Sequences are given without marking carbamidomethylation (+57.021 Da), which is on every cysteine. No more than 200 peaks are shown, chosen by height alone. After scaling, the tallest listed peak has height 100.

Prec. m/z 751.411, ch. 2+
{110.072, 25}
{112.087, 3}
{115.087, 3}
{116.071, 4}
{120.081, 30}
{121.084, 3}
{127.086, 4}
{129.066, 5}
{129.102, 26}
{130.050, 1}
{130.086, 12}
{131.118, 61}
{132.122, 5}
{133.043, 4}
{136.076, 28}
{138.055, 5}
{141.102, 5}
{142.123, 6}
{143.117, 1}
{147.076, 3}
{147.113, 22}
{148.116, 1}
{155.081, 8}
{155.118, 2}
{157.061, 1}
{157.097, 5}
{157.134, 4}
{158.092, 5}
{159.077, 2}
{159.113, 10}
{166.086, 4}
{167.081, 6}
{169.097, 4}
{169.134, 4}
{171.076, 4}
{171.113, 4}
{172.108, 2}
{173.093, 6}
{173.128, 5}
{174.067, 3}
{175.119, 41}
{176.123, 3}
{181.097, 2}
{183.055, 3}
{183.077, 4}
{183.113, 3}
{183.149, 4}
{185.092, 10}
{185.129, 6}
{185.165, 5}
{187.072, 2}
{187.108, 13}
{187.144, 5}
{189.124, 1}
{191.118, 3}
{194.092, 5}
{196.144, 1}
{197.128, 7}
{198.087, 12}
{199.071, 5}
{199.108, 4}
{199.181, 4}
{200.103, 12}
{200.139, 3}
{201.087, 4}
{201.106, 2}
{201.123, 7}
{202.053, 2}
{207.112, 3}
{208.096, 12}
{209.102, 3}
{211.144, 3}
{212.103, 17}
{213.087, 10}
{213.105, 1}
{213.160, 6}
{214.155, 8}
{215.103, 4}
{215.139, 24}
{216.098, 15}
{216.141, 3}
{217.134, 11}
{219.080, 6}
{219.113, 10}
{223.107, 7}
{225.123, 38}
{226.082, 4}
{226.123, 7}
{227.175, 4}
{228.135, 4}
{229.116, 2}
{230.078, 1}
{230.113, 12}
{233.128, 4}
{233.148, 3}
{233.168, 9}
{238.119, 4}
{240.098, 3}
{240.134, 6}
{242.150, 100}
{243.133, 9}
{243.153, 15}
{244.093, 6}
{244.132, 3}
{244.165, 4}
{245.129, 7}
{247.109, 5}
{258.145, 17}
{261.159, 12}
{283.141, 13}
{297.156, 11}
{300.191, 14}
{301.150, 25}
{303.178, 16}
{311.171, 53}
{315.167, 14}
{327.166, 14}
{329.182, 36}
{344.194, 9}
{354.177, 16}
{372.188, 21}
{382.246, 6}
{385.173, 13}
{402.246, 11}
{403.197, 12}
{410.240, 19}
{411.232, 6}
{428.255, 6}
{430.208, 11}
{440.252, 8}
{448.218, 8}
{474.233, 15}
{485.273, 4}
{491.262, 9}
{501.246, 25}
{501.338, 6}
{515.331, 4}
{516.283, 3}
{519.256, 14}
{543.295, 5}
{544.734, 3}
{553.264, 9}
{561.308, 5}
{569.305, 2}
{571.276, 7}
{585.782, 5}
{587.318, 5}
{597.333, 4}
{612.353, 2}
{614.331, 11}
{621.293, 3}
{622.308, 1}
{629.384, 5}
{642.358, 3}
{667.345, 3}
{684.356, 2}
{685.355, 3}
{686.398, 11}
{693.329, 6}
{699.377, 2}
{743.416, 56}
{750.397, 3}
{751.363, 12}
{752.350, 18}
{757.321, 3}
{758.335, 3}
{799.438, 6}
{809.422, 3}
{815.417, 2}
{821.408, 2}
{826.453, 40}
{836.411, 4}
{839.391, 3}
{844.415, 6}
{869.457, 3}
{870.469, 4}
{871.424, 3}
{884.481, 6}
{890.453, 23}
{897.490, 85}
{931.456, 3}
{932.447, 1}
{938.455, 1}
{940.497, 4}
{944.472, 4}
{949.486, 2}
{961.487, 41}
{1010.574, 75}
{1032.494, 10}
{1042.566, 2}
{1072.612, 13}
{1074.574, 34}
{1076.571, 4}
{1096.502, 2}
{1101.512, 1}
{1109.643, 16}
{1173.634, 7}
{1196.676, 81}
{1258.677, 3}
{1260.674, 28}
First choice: IQSVLAM[Oxidation]GGNLVQR [high, 99%]
Elemental formula: C63H112N20O20S
Theoretical neutral mass: 1500.8082 Da
Intensity explained: 43%
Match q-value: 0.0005
Precursor neutral mass: 1500.807 Da
Stretches of unproven order: I1-Q2, G9-N10
Matched peaks: 175.12 y1, 303.18 y2, 402.25 y3, 515.33 y4, 686.40 y6, 743.42 y7, 890.45 y8, 961.49 y9, 1074.57 y10, 1173.63 y11, 1260.67 y12, 242.15 b2, 329.18 b3, 428.26 b4, 158.09 y1-NH3, 612.35 y5-NH3, 826.45 y8-CH4SO, 897.49 y9-CH4SO, 1010.57 y10-CH4SO, 1109.64 y11-CH4SO, 1196.68 y12-CH4SO, 225.12 b2-NH3, 311.17 b3-H2O, 410.24 b4-H2O, 214.16 a2, 297.16 int. QSV-H2O, 300.19 int. SVL, 315.17 int. QSV, 112.09 imm R-NH3, 176.12 y1+i, 243.15 b2+i

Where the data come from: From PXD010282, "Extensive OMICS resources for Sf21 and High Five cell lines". The study covers Spodoptera frugiperda and Trichoplusia ni. Cleaved with trypsin. Peaks come from MaxQuant's processed lists, in which most multiply charged fragments are given as 1+.